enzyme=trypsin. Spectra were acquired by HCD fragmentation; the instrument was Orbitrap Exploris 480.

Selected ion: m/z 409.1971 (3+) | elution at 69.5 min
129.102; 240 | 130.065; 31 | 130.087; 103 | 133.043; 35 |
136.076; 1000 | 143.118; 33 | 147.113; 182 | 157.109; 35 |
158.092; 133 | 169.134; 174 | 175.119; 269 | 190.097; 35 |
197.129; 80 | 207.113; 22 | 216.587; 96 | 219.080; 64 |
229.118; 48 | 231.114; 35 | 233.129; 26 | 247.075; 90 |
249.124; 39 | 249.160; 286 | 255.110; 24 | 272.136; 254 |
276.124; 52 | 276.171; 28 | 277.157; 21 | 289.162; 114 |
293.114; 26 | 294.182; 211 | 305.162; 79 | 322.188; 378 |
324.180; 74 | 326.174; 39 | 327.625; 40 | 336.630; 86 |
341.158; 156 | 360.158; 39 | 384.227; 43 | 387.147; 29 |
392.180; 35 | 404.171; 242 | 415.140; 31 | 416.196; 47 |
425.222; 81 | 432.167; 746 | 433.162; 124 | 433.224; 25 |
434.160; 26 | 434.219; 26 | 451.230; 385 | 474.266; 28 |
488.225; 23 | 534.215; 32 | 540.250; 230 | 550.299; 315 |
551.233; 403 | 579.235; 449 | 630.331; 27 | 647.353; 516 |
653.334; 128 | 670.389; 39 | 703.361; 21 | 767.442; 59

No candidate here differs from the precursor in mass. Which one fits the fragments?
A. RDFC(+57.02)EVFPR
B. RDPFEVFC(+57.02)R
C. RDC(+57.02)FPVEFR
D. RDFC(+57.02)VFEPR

Pick C, RDC(+57.02)FPVEFR. The b and y ion matches total 6 for A, 2 for B, 10 for C and 5 for D.

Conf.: confident, 99%
Annotated peaks: 175.119 y1, 322.188 y2, 451.230 y3, 550.299 y4, 647.353 y5, 324.180 y5++, 272.136 b2, 432.167 b3, 216.587 b3++, 579.235 b4, 157.109 y1-H2O, 158.092 y1-NH3, 305.162 y2-NH3, 433.224 y3-H2O, 630.331 y5-NH3, 255.110 b2-NH3, 415.140 b3-NH3, 404.171 a3, 169.134 internal-PV-CO, 197.129 internal-PV, 229.118 internal-VE, 326.174 internal-PVE, 133.043 immonium C(cam)